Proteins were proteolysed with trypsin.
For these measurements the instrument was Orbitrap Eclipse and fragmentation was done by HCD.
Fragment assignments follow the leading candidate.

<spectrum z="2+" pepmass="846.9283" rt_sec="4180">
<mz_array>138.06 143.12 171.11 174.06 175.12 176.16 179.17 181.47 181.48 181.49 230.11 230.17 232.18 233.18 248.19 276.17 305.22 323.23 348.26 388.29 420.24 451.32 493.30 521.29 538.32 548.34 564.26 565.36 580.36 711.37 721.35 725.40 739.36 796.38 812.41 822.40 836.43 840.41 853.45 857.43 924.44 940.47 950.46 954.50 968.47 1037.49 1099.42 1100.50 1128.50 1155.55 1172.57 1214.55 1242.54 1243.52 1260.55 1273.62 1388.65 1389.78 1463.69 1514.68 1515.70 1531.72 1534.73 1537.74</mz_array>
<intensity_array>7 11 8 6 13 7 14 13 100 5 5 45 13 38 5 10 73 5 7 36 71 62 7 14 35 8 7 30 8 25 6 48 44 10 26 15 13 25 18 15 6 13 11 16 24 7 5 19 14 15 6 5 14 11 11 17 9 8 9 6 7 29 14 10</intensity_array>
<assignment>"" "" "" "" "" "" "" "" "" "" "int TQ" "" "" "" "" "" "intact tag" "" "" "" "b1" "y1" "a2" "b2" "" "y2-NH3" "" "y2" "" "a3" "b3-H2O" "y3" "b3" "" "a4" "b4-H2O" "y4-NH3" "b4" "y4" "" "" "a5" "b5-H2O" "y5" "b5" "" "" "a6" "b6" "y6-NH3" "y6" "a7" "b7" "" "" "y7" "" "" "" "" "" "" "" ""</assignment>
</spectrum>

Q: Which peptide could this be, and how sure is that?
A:
  (tmtpro)-DTW(diox)TQC(cam)NK(tmtpro)	high